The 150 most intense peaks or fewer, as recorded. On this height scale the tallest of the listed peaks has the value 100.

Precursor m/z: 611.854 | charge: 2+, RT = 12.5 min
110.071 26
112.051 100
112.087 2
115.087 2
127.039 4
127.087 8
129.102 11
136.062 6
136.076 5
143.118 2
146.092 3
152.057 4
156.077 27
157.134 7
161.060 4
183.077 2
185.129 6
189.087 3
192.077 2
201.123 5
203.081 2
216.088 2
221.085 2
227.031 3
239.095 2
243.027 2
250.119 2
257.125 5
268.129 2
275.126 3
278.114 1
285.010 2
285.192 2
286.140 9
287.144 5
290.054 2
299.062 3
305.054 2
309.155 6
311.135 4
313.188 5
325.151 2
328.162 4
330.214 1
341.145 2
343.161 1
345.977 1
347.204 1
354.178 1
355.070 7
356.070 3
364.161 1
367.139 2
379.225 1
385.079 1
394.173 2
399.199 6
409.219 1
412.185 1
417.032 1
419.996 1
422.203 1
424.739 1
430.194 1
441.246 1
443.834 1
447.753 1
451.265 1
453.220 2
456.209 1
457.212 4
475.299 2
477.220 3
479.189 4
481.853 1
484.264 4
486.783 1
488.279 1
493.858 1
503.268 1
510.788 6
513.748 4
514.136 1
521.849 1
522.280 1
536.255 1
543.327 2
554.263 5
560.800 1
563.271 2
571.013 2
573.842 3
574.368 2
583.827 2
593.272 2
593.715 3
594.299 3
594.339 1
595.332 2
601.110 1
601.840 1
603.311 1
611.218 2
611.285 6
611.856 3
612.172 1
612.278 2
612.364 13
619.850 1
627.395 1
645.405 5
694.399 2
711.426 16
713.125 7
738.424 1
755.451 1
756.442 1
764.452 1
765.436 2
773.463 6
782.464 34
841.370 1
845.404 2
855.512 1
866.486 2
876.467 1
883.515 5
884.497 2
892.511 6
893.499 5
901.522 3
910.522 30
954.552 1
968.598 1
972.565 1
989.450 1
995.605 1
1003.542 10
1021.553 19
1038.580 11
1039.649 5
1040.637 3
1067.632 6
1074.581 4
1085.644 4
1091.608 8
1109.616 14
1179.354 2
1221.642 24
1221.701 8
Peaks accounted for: 782.464 is y7+ | 910.522 is y8+ | 156.077 is y1+ | 110.071 is Imm-H | 1021.553 is y9-NH3+ | 711.426 is y6+ | 1109.616 is y10+ | 1038.580 is y9+ | 1091.608 is y10-H2O+ | 157.134 is a2+ | 510.788 is y9-H2O++ | 892.511 is y8-H2O+ | 399.199 is int(AQQA) | 1067.632 is b10+ | 185.129 is b2+ | 893.499 is y8-NH3+ | 313.188 is b3+ | 328.162 is y3+ | 484.264 is y4+ | 611.856 is prec++ | 765.436 is y7-NH3+ | 112.087 is Imm-R-NH3 | 595.332 is y5-NH3+ | 694.399 is y6-NH3+ | 285.192 is a3+ | 764.452 is y7-H2O+ | 441.246 is b4+
Leading candidate: LAQQAVKRTAH (very strong, 99%)
Elemental formula: C52H91N19O15 | Monoisotopic mass: 1221.6942 Da | Share of listed intensity explained: 36% | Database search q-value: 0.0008 | Protein: Dolichyl-diphosphooligosaccharide--protein glycosyltransferase subunit 2 (RPN2, P04844) | Location: 621-631 | Species: Homo sapiens | Order not shown by the fragments: V6-K7, T9-A10

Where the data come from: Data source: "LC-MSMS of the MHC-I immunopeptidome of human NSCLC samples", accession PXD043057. Species sampled: Homo sapiens. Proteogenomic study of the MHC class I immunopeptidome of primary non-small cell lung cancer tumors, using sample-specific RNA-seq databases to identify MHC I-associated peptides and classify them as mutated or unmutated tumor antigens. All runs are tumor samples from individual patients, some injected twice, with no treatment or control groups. The sample: material: lung tumor tissue; clinical group: non-small cell lung carcinoma; extract: MHC class I immunoprecipitation (W6/32), eluted peptides. Digestion enzyme: none used. For these measurements the instrument was orbitrap.